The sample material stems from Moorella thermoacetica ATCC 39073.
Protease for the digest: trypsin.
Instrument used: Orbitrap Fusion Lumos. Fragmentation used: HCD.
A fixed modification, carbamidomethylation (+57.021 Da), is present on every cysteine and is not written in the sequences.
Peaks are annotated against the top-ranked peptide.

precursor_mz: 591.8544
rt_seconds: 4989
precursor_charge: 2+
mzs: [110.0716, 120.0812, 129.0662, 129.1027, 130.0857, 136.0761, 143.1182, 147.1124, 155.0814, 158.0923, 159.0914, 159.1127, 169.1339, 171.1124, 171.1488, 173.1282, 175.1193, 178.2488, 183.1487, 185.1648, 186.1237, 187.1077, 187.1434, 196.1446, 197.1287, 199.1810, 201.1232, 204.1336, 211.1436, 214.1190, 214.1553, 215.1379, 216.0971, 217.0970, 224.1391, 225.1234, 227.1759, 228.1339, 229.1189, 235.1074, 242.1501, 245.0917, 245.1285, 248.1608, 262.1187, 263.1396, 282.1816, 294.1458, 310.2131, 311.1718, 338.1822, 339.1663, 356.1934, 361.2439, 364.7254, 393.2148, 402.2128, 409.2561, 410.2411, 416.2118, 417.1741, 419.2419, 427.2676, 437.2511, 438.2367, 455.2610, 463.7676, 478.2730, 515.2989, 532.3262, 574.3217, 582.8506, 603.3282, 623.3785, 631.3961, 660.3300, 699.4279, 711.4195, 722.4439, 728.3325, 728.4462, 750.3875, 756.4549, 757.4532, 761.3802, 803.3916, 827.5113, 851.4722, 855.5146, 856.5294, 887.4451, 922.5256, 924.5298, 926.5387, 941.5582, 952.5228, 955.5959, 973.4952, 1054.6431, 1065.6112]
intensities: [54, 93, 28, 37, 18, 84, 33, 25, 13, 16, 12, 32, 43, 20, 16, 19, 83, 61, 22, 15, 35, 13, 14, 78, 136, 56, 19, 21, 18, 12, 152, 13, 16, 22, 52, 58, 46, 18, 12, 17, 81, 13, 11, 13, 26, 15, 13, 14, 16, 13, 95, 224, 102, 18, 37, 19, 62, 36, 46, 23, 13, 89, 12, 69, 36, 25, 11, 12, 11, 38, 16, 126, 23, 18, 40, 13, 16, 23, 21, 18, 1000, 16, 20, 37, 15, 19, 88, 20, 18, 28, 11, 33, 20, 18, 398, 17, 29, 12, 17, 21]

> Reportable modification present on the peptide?
No.

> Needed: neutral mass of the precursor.
Subtract 1.00728 from the m/z and multiply the result by 2: 1181.694 Da.

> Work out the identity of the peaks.
m/z 175.1193: y1 +R
m/z 419.2419: y3 +PF
m/z 532.3262: y4 +L
m/z 631.3961: y5 +V
m/z 728.4462: y6 +P
m/z 364.7254: y6²⁺
m/z 827.5113: y7 +V
m/z 941.5582: y8 +N
m/z 1054.6431: y9 +I
m/z 242.1501: b2 +QI
m/z 356.1934: b3 +N
m/z 455.2610: b4 +V
m/z 158.0923: y1-NH3
m/z 402.2128: y3-NH3
m/z 515.2989: y4-NH3
m/z 711.4195: y6-NH3
m/z 924.5298: y8-NH3
m/z 224.1391: b2-H2O
m/z 225.1234: b2-NH3
m/z 338.1822: b3-H2O
m/z 339.1663: b3-NH3
m/z 437.2511: b4-H2O
m/z 438.2367: b4-NH3
m/z 214.1553: a2
m/z 427.2676: a4
m/z 582.8506: p-H2O²⁺
m/z 169.1339: internal VP-CO
m/z 183.1487: internal LP-CO
m/z 186.1237: internal NV-CO
m/z 197.1287: internal VP
m/z 211.1436: internal LP
m/z 214.1190: internal NV
m/z 228.1339: internal IN
m/z 245.1285: internal PF
m/z 310.2131: internal PVL
m/z 311.1718: internal NVP
m/z 410.2411: internal NVPV
m/z 120.0812: imm. F

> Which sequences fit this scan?
QINVPVLPFR
Probability correct: 99%
Apparently also in the isolation window: FNAEVYVLTK, charge 2, m/z 592.32; its peaks: y1 147.1124, y2 248.1608, b2 262.1187, y3 361.2439, y5 623.3785, y6 722.4439, y8 922.5256